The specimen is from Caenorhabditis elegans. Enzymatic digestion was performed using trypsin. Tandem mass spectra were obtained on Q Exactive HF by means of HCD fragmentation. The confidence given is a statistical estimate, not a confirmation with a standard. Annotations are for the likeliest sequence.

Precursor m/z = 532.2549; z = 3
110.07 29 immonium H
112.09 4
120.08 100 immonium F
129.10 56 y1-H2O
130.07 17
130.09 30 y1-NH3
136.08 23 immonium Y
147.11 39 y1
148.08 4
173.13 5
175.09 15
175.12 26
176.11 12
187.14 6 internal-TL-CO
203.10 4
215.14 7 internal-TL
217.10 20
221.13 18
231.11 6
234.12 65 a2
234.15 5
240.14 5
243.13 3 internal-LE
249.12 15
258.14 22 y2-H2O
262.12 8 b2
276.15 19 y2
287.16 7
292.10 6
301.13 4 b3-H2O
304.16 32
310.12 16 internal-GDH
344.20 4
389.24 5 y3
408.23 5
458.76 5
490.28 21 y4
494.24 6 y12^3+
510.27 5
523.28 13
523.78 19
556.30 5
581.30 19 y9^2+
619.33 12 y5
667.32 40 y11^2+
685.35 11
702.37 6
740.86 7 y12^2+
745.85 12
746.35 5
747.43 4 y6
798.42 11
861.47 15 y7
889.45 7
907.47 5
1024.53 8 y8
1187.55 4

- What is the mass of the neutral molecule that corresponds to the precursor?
  The m/z less the proton mass (1.00728), all multiplied by 3, is 1593.743 Da.

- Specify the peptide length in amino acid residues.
  The peptide is 13 residues long.

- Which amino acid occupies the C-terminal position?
  Lysine (K)

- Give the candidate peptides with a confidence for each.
  NFGDHYNKETLEK
Reliability: 99%
Alternatives: nothing close